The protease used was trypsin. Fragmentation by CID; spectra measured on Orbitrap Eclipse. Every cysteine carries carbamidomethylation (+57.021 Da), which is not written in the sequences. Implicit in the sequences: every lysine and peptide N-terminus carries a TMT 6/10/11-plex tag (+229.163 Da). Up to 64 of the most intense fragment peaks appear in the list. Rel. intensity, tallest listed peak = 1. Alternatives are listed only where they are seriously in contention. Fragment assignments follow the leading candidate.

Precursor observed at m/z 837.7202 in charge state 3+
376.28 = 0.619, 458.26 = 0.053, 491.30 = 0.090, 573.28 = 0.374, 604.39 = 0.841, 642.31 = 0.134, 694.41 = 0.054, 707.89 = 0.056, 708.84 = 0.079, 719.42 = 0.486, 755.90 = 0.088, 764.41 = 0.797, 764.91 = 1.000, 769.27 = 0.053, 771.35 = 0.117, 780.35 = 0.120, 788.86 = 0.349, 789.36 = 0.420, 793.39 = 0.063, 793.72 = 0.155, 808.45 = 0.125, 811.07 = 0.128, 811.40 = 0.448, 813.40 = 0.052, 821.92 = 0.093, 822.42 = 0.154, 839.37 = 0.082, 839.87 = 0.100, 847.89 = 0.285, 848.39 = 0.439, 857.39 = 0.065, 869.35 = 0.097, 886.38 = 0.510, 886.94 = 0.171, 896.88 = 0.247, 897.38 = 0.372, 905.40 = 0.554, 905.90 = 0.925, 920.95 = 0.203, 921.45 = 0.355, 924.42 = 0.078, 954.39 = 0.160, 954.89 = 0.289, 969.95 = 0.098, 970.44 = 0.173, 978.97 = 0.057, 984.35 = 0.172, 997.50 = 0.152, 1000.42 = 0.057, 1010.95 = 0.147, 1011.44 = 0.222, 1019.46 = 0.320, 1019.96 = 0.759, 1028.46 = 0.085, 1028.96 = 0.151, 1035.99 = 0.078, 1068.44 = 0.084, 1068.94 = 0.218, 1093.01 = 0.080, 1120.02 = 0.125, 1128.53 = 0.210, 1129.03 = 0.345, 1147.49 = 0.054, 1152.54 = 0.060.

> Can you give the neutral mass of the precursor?
(m/z − 1.00728) × 3 = 2510.139 Da.

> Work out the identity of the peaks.
376.28,y1
491.30,y2
604.39,y3
719.42,y4
997.50,y6
764.41,y10^2
821.92,y11^2
969.95,y13^2
458.26,b2
573.28,b3
984.35,b6
954.39,b13^2
1068.44,b15^2
755.90,y10-17^2
813.40,y11-17^2
920.95,y13-98^2
642.31,b4-98
771.35,b5-98
886.38,b6-98
1000.42,b7-98
1147.49,b8-98
708.84,b10-98^2
847.89,b12-98^2
905.40,b13-98^2
1019.46,b15-98^2
764.91,y10^2+i
822.42,y11^2+i
848.39,b12-98^2+i
905.90,b13-98^2+i
921.45,y13-98^2+i
954.89,b13^2+i
970.44,y13^2+i
1019.96,b15-98^2+i

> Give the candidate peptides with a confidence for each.
NNDS[Phospho]EDNFLRYDDIDK (99%)

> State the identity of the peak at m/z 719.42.
What appears at m/z 719.42 is y4, namely the last 4 residues (DIDK), charge 1+.

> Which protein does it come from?
SAYSvFN domain-containing protein, putative (PF3D7_0825300, Q8IB87), residues 95 to 110.

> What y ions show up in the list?
y1, y2, y3, y4, y6, y10, y11 and y13.

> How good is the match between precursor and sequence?
From the calculated m/z, 837.7196, an error of +0.8 ppm follows.